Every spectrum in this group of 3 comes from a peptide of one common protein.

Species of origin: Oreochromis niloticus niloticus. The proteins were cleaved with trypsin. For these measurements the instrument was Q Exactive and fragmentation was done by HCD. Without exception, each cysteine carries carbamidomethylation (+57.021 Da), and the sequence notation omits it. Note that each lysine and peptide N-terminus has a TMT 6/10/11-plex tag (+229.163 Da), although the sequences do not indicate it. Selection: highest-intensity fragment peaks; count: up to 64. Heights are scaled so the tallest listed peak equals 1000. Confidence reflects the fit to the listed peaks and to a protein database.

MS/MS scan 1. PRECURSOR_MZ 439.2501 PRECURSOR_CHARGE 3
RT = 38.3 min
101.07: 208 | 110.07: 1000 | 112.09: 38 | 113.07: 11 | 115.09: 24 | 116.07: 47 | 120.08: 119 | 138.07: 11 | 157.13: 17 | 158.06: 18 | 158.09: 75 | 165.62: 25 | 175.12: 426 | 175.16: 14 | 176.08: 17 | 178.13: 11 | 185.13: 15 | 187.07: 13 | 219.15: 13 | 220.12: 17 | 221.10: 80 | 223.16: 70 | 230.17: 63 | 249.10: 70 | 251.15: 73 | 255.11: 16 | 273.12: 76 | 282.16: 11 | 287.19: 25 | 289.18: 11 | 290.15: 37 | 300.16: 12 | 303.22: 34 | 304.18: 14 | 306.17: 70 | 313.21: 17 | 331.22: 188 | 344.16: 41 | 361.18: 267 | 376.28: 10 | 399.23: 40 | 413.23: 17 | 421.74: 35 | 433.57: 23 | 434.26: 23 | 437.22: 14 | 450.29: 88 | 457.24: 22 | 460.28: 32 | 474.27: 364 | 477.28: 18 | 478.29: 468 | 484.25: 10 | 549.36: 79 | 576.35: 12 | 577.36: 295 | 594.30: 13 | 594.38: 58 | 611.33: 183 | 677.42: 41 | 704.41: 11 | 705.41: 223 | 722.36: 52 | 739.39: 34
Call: TFVQHLADR
Match confidence: very strong
Matched peaks: 110.07 is imm. H; 478.29 is b2; 175.12 is y1; 474.27 is y4; 577.36 is b3; 361.18 is y3; 705.41 is b4; 101.07 is imm. Q; 331.22 is b1; 611.33 is y5; 120.08 is imm. F; 450.29 is a2; 549.36 is a3; 273.12 is y2-NH3; 158.09 is y1-NH3; 251.15 is internal HL; 223.16 is internal HL-CO; 306.17 is y5 2+; 230.17 is cleaved tag; 722.36 is y6-NH3; 344.16 is y3-NH3; 677.42 is a4; 112.09 is imm. R-NH3; 290.15 is y2; 421.74 is b5 2+; 303.22 is a1; 739.39 is y6; 460.28 is b2-H2O; 433.57 is parent-NH3 3+; 457.24 is y4-NH3; 157.13 is internal LA-CO; 413.23 is b5-NH3 2+; 185.13 is internal LA; 437.22 is internal HLAD; 187.07 is internal AD; 594.30 is y5-NH3; 300.16 is internal LAD

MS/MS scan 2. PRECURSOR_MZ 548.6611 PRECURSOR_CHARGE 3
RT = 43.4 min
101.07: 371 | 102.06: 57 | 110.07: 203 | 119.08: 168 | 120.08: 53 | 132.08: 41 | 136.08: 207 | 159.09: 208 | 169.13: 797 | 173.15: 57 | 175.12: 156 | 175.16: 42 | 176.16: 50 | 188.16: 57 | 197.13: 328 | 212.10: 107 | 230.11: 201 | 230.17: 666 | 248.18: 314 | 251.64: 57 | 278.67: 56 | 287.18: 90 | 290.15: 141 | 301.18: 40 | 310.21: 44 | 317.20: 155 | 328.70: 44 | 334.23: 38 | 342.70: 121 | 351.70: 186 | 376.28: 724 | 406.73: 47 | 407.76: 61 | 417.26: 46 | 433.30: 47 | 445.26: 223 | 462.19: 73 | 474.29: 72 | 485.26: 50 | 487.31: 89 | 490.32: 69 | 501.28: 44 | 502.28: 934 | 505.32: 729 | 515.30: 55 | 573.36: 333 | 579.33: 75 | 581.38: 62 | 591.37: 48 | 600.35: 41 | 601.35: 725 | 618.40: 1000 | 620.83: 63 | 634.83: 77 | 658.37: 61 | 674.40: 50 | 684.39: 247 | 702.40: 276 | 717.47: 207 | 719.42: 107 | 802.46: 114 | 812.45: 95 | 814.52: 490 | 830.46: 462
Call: SQGVTQPVLEK
Match confidence: very strong
Matched peaks: 618.40 is y3; 502.28 is b3; 169.13 is internal PV-CO; 505.32 is y2; 601.35 is b4; 376.28 is y1; 230.17 is cleaved tag; 814.52 is y5; 830.46 is b6; 101.07 is imm. Q; 573.36 is a4; 197.13 is internal PV; 702.40 is b5; 684.39 is b5-H2O; 445.26 is b2; 717.47 is y4; 230.11 is internal TQ; 317.20 is b1; 802.46 is a6; 212.10 is internal TQ-H2O; 812.45 is b6-H2O; 487.31 is y2-H2O; 474.29 is a3; 407.76 is y5 2+; 102.06 is imm. E; 485.26 is b3-NH3; 674.40 is a5; 417.26 is a2; 310.21 is internal PVL

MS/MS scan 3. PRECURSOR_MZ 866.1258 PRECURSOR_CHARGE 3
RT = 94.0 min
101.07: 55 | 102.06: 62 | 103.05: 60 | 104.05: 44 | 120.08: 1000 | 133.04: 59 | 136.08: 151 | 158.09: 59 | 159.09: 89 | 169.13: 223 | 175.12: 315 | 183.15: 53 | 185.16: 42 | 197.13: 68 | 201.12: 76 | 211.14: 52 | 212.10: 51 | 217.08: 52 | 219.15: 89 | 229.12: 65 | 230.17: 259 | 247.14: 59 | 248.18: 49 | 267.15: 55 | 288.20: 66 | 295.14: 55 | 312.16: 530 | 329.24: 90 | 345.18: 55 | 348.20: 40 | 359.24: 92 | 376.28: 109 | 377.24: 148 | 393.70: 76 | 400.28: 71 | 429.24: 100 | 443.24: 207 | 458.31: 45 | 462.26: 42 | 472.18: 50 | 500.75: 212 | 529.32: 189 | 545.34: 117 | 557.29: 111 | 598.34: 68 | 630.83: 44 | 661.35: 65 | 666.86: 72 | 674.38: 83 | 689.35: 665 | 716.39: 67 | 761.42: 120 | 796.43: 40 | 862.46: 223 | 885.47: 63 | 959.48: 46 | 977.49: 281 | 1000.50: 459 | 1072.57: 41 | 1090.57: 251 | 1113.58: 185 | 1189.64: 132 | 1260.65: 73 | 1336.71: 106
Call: VAECPVDLFFVLDTSESVALR
Match confidence: very strong
Matched peaks: 120.08 is imm. F; 689.35 is b4; 312.16 is internal PVD; 1000.50 is b7; 175.12 is y1; 977.49 is y9; 230.17 is cleaved tag; 1090.57 is y10; 862.46 is y8; 169.13 is internal PV-CO; 529.32 is b3; 1113.58 is b8; 1189.64 is y11; 761.42 is y7; 545.34 is y5; 1336.71 is y12; 359.24 is y3; 329.24 is b1; 219.15 is internal FV-CO; 674.38 is y6; 201.12 is internal DL-CO; 1260.65 is b9; 400.28 is b2; 197.13 is internal PV; 288.20 is y2; 661.35 is a4; 229.12 is internal DL; 885.47 is b6; 102.06 is imm. E; 158.09 is y1-NH3; 133.04 is imm. C(cam); 247.14 is internal FV; 267.15 is internal FF-CO; 295.14 is internal FF; 217.08 is internal DT; 472.18 is internal CPVD; 959.48 is y9-H2O; 458.31 is y4; 1072.57 is y10-H2O

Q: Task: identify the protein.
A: Collagen type VI alpha 1 chain (COL6A1, A0A669E637).

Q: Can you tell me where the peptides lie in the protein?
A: VAECPVDLFFVLDTSESVALR (14-34), TFVQHLADR (762-770), SQGVTQPVLEK (854-864).

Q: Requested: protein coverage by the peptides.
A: The protein has 934 residues and they cover 41 of them (4%).